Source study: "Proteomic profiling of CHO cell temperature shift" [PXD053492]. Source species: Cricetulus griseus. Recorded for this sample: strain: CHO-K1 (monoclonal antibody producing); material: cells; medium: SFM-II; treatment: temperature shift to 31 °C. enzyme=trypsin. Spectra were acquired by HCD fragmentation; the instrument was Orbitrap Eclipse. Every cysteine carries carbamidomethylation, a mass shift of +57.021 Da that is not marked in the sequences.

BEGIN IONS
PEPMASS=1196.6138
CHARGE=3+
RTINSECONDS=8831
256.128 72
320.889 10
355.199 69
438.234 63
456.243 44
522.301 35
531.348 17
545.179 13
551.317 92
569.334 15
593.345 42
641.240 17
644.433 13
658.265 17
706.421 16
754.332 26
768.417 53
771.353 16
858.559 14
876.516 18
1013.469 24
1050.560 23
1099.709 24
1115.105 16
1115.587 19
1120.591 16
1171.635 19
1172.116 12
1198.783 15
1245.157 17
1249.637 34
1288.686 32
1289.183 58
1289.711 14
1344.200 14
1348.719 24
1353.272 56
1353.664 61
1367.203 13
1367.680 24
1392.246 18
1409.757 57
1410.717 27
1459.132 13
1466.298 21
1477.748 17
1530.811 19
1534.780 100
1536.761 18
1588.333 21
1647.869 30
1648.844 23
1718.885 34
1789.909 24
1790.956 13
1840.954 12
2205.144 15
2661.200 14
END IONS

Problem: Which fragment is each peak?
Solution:
| m/z | ion |
|---|---|
| 522.301 | y4 |
| 593.345 | y5 |
| 706.421 | y6 |
| 876.516 | y8 |
| 1120.591 | y10 |
| 1249.637 | y11 |
| 1348.719 | y12 |
| 1477.748 | y13 |
| 1534.780 | y14 |
| 1647.869 | y15 |
| 1718.885 | y16 |
| 1789.909 | y17 |
| 2205.144 | y22 |
| 1367.203 | y28^2 |
| 1410.717 | y29^2 |
| 256.128 | b3 |
| 355.199 | b4 |
| 456.243 | b5 |
| 569.334 | b6 |
| 768.417 | b8 |
| 438.234 | b5-H2O |
| 551.317 | b6-H2O |

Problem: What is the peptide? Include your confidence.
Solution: (ac)-AAAVTLQASPTASATATATAAALGEVEDEGLLASLFR (almost certain)

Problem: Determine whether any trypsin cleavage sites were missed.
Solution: Missed cleavages: none.

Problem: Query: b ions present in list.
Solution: b3, b4, b5, b6 and b8.